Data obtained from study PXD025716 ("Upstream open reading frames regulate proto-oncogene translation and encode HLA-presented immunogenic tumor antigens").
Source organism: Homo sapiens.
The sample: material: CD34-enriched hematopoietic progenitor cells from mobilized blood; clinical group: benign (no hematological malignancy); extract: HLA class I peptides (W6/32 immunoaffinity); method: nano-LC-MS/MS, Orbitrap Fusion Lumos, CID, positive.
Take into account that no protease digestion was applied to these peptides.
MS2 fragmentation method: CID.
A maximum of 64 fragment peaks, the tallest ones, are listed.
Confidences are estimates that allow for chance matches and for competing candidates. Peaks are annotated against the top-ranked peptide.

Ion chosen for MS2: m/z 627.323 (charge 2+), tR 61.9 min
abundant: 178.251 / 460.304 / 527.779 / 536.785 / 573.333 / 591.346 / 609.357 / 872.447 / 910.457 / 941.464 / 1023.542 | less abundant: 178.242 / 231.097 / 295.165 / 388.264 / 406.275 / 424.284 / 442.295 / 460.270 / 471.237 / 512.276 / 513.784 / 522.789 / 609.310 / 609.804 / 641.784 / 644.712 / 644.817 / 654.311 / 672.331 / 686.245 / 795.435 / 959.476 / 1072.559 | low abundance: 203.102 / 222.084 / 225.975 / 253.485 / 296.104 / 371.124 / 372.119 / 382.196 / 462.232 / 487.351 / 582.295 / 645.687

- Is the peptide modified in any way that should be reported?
  No modifications to list.

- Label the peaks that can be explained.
  295.165 [y2 +LY], 382.196 [y3 +S], 795.435 [y7], 910.457 [y8 +D], 1023.542 [y9 +I], 512.276 [y9++], 231.097 [b2 +TE], 672.331 [b6], 872.447 [b8 +SI], 959.476 [b9 +S], 1072.559 [b10 +L], 536.785 [b10++], 654.311 [b6-H2O], 941.464 [b9-H2O], 471.237 [b9-H2O++], 527.779 [b10-H2O++], 203.102 [a2]

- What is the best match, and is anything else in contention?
  TEIDGRSISLY
Reliability: 99%
Could also be: none found

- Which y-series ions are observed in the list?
  y2, y3, y7, y8 and y9.

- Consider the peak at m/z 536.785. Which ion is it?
  The peak at m/z 536.785 is b10++: the first 10 residues (TEIDGRSISL), charge 2+.